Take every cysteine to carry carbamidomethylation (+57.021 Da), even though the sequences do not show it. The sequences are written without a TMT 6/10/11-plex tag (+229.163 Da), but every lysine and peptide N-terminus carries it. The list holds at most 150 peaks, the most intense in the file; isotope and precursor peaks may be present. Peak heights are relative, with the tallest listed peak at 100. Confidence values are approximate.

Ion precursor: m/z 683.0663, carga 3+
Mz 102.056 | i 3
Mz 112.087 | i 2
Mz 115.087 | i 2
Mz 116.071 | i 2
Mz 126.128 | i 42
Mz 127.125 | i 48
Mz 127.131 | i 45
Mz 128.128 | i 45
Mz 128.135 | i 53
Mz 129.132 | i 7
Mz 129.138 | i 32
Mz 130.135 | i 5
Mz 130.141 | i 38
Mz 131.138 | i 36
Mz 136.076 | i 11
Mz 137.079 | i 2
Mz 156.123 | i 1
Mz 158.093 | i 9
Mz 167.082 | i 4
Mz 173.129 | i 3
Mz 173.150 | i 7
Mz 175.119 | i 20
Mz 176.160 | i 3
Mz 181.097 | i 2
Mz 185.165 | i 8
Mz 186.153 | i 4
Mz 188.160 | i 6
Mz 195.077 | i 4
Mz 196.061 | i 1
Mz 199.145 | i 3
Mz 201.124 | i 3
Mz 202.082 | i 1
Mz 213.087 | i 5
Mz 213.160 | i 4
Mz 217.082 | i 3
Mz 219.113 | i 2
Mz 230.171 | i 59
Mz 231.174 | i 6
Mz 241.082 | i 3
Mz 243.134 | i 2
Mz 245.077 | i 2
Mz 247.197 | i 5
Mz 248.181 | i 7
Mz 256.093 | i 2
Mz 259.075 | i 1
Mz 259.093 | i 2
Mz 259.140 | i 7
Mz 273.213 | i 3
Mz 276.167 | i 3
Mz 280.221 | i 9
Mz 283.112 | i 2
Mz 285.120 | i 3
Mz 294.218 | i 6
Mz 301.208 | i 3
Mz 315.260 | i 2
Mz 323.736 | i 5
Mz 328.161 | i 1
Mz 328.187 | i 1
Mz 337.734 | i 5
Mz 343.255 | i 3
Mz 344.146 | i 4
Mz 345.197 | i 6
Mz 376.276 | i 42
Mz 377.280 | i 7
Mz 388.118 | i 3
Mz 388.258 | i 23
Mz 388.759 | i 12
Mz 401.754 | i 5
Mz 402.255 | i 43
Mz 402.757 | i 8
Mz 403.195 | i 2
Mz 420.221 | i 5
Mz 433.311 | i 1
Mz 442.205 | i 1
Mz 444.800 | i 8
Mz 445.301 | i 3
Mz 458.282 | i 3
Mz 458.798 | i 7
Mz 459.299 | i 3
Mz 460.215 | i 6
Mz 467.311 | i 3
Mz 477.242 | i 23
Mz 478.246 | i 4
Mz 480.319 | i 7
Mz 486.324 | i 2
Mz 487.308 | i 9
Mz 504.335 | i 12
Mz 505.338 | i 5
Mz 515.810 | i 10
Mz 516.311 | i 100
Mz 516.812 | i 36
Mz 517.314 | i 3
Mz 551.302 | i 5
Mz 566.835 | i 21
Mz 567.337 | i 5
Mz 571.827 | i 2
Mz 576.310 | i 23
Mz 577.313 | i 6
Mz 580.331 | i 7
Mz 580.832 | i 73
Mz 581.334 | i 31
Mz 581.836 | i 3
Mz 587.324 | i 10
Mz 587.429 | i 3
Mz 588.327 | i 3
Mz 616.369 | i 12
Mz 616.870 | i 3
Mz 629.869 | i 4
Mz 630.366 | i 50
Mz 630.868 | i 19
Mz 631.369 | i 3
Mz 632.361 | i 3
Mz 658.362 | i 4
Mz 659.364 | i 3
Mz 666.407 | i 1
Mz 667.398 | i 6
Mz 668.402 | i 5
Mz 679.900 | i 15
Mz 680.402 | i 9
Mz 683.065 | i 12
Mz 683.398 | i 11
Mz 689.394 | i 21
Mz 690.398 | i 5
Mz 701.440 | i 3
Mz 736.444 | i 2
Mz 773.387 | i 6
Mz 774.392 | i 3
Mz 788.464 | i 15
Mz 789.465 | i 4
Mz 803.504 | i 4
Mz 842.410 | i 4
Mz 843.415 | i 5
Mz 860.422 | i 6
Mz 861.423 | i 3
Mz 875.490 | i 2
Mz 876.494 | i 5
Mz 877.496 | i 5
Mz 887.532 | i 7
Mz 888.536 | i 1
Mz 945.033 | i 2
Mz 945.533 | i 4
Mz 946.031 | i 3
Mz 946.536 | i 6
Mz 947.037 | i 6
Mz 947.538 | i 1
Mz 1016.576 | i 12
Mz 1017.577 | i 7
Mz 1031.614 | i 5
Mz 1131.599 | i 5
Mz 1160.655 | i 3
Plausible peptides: {"KSEIDEVVLVGGSTR": 0.99}
Modified residues: only the fixed ones | Calculated mass: 2046.1727 Da | Precursor mass error: +2.2 ppm | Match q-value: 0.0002 | Species: Emiliania huxleyi | Observed mass: 2046.177 Da
Ions assigned: 102.06 imm. E, 112.09 imm. R-NH3, 126.13 tag reporter, 127.13 tag reporter, 127.13 tag reporter, 128.13 tag reporter, 128.14 tag reporter, 129.13 tag reporter, 129.14 tag reporter, 130.14 tag reporter, 130.14 tag reporter, 131.14 tag reporter, 158.09 y(1)-NH3, 175.12 y(1), 185.17 internal VL-CO, 199.15 internal VV, 202.08 internal GGS, 213.16 internal VL, 217.08 internal SE, 230.17 intact tag, 231.17 intact tag isotope, 243.13 internal EI, 245.08 internal DE, 259.14 y(2)-NH3, 276.17 y(2), 294.22 b(1)++, 328.19 internal EVV, 337.73 b(2)++, 344.15 internal DEV, 345.20 y(7)++, 402.26 b(3)++, 402.76 b(3)++ isotope, 403.20 y(4)-NH3, 420.22 y(4), 458.80 b(4)++, 459.30 b(4)++ isotope, 460.22 y(5)-NH3, 477.24 y(5), 478.25 y(5) isotope, 516.31 b(5)++, 516.81 b(5)++ isotope, 517.31 b(5)++ 2nd isotope, 571.83 b(6)-H2O++, 576.31 y(6), 577.31 y(6) isotope, 580.83 b(6)++, 581.33 b(6)++ isotope, 581.84 b(6)++ 2nd isotope, 587.43 b(1), 630.37 b(7)++, 630.87 b(7)++ isotope, 631.37 b(7)++ 2nd isotope, 679.90 b(8)++, 680.40 b(8)++ isotope, 683.07 prec+++, 683.40 prec+++ isotope, 689.39 y(7), 690.40 y(7) isotope, 736.44 b(9)++, 788.46 y(8), 789.47 y(8) isotope, 803.50 b(3), 887.53 y(9), 888.54 y(9) isotope, 1016.58 y(10), 1017.58 y(10) isotope, 1031.61 b(5), 1131.60 y(11), 1160.66 b(6)
Likely co-fragmented peptide: DIEADSLEEM[Oxidation]YQK, charge 3, m/z 682.35; its peaks: 376.28 y(1), 458.28 b(2), 504.34 y(2), 587.32 b(3), 658.36 b(4), 667.40 y(3), 773.39 b(5), 860.42 b(6)

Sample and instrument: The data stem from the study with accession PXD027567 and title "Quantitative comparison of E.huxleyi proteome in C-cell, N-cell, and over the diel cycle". Sample source (organism): Emiliania huxleyi. The digesting enzyme was trypsin. Acquisition details: instrument Q Exactive HF, fragmentation HCD.